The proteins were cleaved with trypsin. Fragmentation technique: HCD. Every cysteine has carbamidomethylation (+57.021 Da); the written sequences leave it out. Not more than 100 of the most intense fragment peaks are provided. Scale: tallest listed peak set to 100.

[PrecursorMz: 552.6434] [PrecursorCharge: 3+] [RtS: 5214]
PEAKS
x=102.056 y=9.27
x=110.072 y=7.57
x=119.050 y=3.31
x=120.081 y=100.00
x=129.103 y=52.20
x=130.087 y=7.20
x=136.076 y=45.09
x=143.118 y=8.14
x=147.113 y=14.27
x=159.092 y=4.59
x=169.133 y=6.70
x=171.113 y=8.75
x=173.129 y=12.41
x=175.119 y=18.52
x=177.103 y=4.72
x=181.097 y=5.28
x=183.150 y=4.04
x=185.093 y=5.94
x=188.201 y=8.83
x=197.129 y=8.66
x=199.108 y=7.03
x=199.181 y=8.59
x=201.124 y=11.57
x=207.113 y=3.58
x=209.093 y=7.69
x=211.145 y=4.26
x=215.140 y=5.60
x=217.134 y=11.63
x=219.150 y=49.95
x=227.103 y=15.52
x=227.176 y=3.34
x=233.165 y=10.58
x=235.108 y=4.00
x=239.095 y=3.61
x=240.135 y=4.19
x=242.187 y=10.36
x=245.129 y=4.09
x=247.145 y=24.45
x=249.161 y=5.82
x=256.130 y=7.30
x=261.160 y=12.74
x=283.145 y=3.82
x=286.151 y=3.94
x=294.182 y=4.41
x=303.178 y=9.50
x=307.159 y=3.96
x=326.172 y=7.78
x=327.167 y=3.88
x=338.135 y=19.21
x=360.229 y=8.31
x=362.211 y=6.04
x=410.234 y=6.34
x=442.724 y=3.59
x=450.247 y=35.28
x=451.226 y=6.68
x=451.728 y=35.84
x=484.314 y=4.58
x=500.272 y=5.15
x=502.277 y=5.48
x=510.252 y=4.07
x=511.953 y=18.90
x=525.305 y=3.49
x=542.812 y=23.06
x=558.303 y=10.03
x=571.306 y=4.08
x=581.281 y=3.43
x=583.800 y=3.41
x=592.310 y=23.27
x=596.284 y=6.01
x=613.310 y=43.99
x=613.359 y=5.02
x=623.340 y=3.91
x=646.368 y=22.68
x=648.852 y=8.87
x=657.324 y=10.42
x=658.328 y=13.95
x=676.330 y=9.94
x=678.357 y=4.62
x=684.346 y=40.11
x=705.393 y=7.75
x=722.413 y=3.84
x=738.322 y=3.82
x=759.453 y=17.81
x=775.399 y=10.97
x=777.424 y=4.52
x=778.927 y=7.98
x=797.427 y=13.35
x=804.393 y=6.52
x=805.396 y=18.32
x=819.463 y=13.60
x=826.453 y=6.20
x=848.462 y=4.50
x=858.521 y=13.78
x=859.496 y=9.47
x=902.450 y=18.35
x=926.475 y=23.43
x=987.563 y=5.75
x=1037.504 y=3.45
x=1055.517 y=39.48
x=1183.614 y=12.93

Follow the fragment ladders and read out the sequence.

Precursor record: m/z 552.6434 | charge 3+ | neutral mass 1654.908 Da.

From the C-terminus, the y series, with water plus one proton (19.018) as its origin:
y1 175.119: +156.101 = R
y2 303.178: +128.059 = Q
y3 450.247: +147.069 = F
y4 613.310: +163.063 = Y
y5 684.346: +71.036 = A
y6 797.427: +113.081 = L/I
y7 926.475: +129.048 = E
y8 1055.517: +129.042 = E
y9 1183.614: +128.097 = K
Gap from the last y ion to MH+: 472.30 = a gap that this step does not resolve

Beginning at a proton (1.007), read the b ions from the N-terminus:
b2 247.145: +246.138 = possibly F + V
b3 360.229: +113.084 = L/I
b? 859.496: +499.267 = a gap that this step does not resolve

Across the two ladders, b 360.229 to the complement of y 1183.614: 113.08 = L/I

Sequence with mass gaps: [246.138]LLKEELAYFQR. L is written for L/I.

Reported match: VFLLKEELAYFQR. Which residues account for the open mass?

246.138: VF, 246.137 by calculation
The peptide's calculated mass is 1654.908 Da.

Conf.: 99%
Assigned peaks: 175.119 is y1 | 303.178 is y2 | 450.247 is y3 | 613.310 is y4 | 307.159 is y4 2+ | 684.346 is y5 | 797.427 is y6 | 926.475 is y7 | 1055.517 is y8 | 1183.614 is y9 | 592.310 is y9 2+ | 648.852 is y10 2+ | 705.393 is y11 2+ | 778.927 is y12 2+ | 247.145 is b2 | 360.229 is b3 | 859.496 is b7 | 286.151 is y2-NH3 | 596.284 is y4-NH3 | 1037.504 is y8-H2O | 583.800 is y9-NH3 2+ | 219.150 is a2 | 199.181 is int LL-CO | 207.113 is int AY-CO | 227.176 is int LL | 233.165 is int FL-CO | 235.108 is int AY | 242.187 is int LK | 261.160 is int FL | 484.314 is int LLKE | 500.272 is int LKEE | 102.056 is immonium E | 120.081 is immonium F | 136.076 is immonium Y